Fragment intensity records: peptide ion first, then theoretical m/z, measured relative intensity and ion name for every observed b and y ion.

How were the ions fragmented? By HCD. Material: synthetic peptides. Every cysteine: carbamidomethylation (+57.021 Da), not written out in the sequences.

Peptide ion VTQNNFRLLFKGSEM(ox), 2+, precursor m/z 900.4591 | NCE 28
166.053 (0.560) y1
201.123 (0.120) b2
295.096 (0.190) y2
382.128 (0.160) y3
439.149 (0.490) y4
567.244 (0.690) y5
709.899 (0.390) b12^2
714.313 (0.500) y6
736.372 (0.160) y12^2
753.415 (0.420) b13^2
800.401 (0.460) y13^2
817.936 (1.000) b14^2
827.397 (0.130) y7
850.925 (0.490) y14^2
860.437 (0.380) b7
973.521 (0.220) b8
1086.605 (0.760) b9
1096.582 (0.120) y9
1233.674 (0.950) b10
1243.650 (0.090) y10
1357.693 (0.130) y11
1361.769 (0.920) b11
1418.790 (0.110) b12
1505.822 (0.100) b13

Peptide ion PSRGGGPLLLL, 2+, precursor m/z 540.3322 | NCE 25
132.102 (0.020) y1
245.186 (0.240) y2
358.270 (0.020) y3
361.701 (0.180) b8^2
418.243 (1.000) b9^2
474.785 (0.430) b10^2
722.394 (0.120) b8
835.478 (0.340) b9
948.562 (0.030) b10

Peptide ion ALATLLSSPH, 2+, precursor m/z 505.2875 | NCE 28
156.077 (0.180) y1
185.128 (1.000) b2
253.130 (0.710) y2
256.166 (0.310) b3
327.184 (0.060) y6^2
340.162 (0.210) y3
357.213 (0.250) b4
377.708 (0.050) y7^2
413.227 (0.040) y8^2
427.194 (0.570) y4
469.769 (0.010) y9^2
470.297 (0.110) b5
540.278 (0.760) y5
583.381 (0.030) b6
653.362 (0.350) y6
754.409 (0.380) y7
825.446 (0.550) y8

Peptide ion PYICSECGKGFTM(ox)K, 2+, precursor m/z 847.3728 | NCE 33
147.113 (0.040) y1
261.123 (1.000) b2
294.148 (0.080) y2
374.207 (0.150) b3
395.196 (0.090) y3
534.238 (0.070) b4
599.286 (0.150) y5
660.773 (0.090) y11^2
717.315 (0.090) y12^2
784.402 (0.120) y7
798.846 (0.100) y13^2
944.433 (0.100) y8
1073.475 (0.100) y9
1095.460 (0.050) b9
1160.507 (0.090) y10
1320.538 (0.180) y11
1433.622 (0.040) y12

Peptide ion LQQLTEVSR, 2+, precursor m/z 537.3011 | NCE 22
175.119 (0.020) y1
242.150 (1.000) b2
262.151 (0.090) y2
361.219 (0.070) y3
370.208 (0.260) b3
416.730 (0.110) y7^2
480.759 (0.200) y8^2
483.293 (0.120) b4
490.262 (0.110) y4
584.340 (0.030) b5
591.310 (0.330) y5
704.394 (0.280) y6
713.383 (0.010) b6
812.451 (0.020) b7
832.452 (0.930) y7

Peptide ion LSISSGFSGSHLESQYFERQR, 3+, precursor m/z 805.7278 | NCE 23
201.123 (0.200) b2
230.143 (0.010) y3^2
314.207 (0.040) b3
401.239 (0.090) b4
488.271 (0.010) b5
557.275 (0.020) y8^2
621.797 (0.020) y9^2
678.339 (0.020) y10^2
692.361 (0.010) b7
695.336 (0.020) b14^2
746.868 (0.020) y11^2
779.393 (0.030) b8
790.384 (0.030) y12^2
818.895 (0.160) y13^2
862.411 (0.290) y14^2
935.945 (0.180) y15^2
964.456 (0.510) y16^2
1007.972 (0.600) y17^2
1051.488 (1.000) y18^2
1108.030 (0.180) y19^2
1151.546 (0.100) y20^2

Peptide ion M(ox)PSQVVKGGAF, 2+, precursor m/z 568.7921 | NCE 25
166.086 (0.500) y1
237.123 (0.150) y2
245.095 (0.850) b2
294.145 (0.030) y3
332.127 (0.170) b3
351.166 (0.090) y4
446.748 (0.160) y9^2
450.734 (0.040) b9^2
460.186 (0.180) b4
479.261 (0.580) y5
486.253 (0.350) b10^2
495.274 (0.450) y10^2
559.254 (0.350) b5
578.330 (1.000) y6
658.323 (0.430) b6
677.398 (0.680) y7
786.418 (0.080) b7
805.457 (0.460) y8
843.439 (0.040) b8
892.489 (0.790) y9
900.461 (0.090) b9
971.498 (0.170) b10
989.541 (0.280) y10

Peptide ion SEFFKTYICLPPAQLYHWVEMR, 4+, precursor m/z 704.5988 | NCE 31
175.119 (0.050) y1
217.082 (0.130) b2
306.159 (0.090) y2
364.150 (0.040) b3
429.208 (0.020) y6^2
435.202 (0.020) y3
477.240 (0.030) y11^3
509.591 (0.170) y12^3
511.219 (0.020) b4
534.270 (0.040) y4
631.311 (0.020) y9^2
639.314 (0.010) b5
666.830 (0.040) y10^2
715.356 (0.280) y11^2
720.350 (0.070) y5
740.361 (0.030) b6
763.882 (1.000) y12^2
820.424 (0.050) y13^2
857.409 (0.070) y6
867.104 (0.020) y20^3
900.440 (0.020) y14^2
903.425 (0.050) b7
1016.509 (0.060) b8
1020.472 (0.060) y7
1133.556 (0.040) y8
1176.539 (0.050) b9
1261.615 (0.020) y9
1289.623 (0.010) b10
1332.652 (0.010) y10
1429.704 (0.030) y11
1526.757 (0.030) y12